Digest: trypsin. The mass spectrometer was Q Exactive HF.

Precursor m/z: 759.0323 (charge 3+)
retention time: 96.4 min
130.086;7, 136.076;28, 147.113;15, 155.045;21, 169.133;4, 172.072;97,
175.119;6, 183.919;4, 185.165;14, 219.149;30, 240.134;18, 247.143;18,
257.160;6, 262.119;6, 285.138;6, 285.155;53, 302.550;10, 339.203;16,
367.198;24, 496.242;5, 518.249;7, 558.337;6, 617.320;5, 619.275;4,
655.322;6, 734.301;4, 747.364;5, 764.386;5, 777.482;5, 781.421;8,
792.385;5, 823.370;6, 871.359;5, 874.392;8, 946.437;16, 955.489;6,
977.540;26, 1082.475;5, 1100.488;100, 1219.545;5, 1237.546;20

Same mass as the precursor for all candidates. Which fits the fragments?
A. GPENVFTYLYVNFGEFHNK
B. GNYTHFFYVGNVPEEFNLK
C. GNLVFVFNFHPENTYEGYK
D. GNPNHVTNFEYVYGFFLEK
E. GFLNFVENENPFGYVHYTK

Selected: C, GNLVFVFNFHPENTYEGYK. How many b and y ions does each candidate match? 1 for A, 2 for B, 11 for C, 2 for D and 1 for E.

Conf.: secure, 99%
Peak identities: y1-NH3 at 130.086, imm Y at 136.076, y1 at 147.113, b2-NH3 at 155.045, b2 at 172.072, int(VF-CO) at 219.149, int(VF) at 247.143, a3 at 257.160, int(FN) at 262.119, b3 at 285.155, y3 at 367.198, y4 at 496.242, y10++ at 619.275, int(PENTYE) at 734.301, y13++ at 823.370, y7 at 874.392, y15++ at 946.437, y9-H2O at 1082.475, y9 at 1100.488, y10-H2O at 1219.545, y10 at 1237.546